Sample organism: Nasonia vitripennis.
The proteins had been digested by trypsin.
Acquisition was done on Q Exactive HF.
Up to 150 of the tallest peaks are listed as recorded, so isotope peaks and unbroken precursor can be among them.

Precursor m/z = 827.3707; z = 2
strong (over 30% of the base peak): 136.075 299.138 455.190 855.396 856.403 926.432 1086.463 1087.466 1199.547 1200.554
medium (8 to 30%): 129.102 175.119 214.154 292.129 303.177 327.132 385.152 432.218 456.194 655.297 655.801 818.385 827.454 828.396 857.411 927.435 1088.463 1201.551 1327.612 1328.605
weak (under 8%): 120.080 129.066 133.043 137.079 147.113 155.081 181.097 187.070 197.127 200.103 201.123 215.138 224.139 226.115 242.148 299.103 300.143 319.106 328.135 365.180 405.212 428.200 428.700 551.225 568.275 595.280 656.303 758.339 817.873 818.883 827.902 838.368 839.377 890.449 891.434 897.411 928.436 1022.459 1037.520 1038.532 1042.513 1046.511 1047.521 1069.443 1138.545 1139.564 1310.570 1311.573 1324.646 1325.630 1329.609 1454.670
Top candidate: YYQLC(+57.02)APYYEQR
Assignment confidence: 99%
Modified residues: carbamidomethylation on C5; Formula: C76H104N18O22S; Matched intensity: 82%; Backbone bonds with an ion: 10 of 11; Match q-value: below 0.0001; Stretches of unproven order: none
Assignments: [(133.043, "immonium C(cam)"), (136.075, "immonium Y"), (137.079, "immonium Y isotope"), (175.119, "y1"), (214.154, "int(QL-CO)"), (242.148, "int(QL)"), (292.129, "int(YQ)"), (299.138, "a2"), (300.143, "a2 isotope"), (303.177, "y2"), (327.132, "b2"), (328.135, "b2 isotope"), (405.212, "int(YQL)"), (428.200, "y6++"), (428.700, "y6++ isotope"), (432.218, "y3"), (455.190, "b3"), (456.194, "b3 isotope"), (568.275, "b4"), (595.280, "y4"), (655.297, "y10-H2O++"), (655.801, "y10-H2O++ isotope"), (656.303, "y10-H2O++ 2nd isotope"), (758.339, "y5"), (838.368, "y6-NH3"), (839.377, "y6-NH3 isotope"), (855.396, "y6"), (856.403, "y6 isotope"), (857.411, "y6 2nd isotope"), (926.432, "y7"), (927.435, "y7 isotope"), (928.436, "y7 2nd isotope"), (1069.443, "y8-NH3"), (1086.463, "y8"), (1087.466, "y8 isotope"), (1088.463, "y8 2nd isotope"), (1199.547, "y9"), (1200.554, "y9 isotope"), (1201.551, "y9 2nd isotope"), (1310.570, "y10-NH3"), (1311.573, "y10-NH3 isotope"), (1327.612, "y10"), (1328.605, "y10 isotope"), (1329.609, "y10 2nd isotope")]